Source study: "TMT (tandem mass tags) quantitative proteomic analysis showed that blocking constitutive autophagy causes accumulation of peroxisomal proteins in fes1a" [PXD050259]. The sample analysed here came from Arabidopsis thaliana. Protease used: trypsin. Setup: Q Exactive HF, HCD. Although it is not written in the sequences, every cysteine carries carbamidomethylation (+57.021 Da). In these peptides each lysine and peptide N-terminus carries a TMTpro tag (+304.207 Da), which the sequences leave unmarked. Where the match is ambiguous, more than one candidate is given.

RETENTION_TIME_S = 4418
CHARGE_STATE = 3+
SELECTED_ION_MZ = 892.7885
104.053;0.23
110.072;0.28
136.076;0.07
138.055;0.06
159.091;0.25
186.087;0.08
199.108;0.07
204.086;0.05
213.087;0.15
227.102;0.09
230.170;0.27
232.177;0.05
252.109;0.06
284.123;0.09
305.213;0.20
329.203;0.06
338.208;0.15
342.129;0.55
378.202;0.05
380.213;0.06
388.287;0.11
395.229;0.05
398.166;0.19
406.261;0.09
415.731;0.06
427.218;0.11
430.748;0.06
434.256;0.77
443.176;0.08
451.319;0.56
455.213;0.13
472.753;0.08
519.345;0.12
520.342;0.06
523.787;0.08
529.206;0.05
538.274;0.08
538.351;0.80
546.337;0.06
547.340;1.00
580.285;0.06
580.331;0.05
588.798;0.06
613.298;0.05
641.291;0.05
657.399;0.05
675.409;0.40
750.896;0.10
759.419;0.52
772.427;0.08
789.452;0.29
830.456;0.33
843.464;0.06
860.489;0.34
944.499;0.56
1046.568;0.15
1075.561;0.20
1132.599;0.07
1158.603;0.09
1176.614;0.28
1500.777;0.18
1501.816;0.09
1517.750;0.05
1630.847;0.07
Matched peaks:
m/z 104.05: immonium M
m/z 110.07: immonium H
m/z 159.09: immonium W
m/z 186.09: internal AN
m/z 199.11: internal TP
m/z 213.09: internal PD
m/z 227.10: internal PE
m/z 252.11: internal NH
m/z 284.12: internal PDA
m/z 305.21: intact tag
m/z 329.20: y3-H2O++
m/z 338.21: y3++
m/z 342.13: internal PED
m/z 395.23: y4++
m/z 398.17: internal PDAN
m/z 406.26: a1
m/z 430.75: y5++
m/z 434.26: b1
m/z 443.18: internal TPED
m/z 451.32: y1
m/z 455.21: internal PEDL
m/z 519.35: a2
m/z 520.34: y2-H2O
m/z 523.79: y6++
m/z 529.21: internal PDANM
m/z 538.35: y2
m/z 547.34: b2
m/z 580.33: y7++
m/z 641.29: internal PEDLW
m/z 657.40: y3-H2O
m/z 675.41: y3
m/z 750.90: y10++
m/z 759.42: b4
m/z 772.43: y4-NH3
m/z 789.45: y4
m/z 830.46: b5
m/z 843.46: y5-NH3
m/z 860.49: y5
m/z 944.50: b6
m/z 1046.57: y6
m/z 1500.78: y10
Ranked matches:
- ELPDANMTPEDLWANHSK - 0.99
Monoisotopic mass: 2675.3510 Da | Mass error: -2.8 ppm | Explained intensity: 82% | Precursor neutral mass: 2675.344 Da | Order taken from the database: P3-D4, M7-T8, P9-D11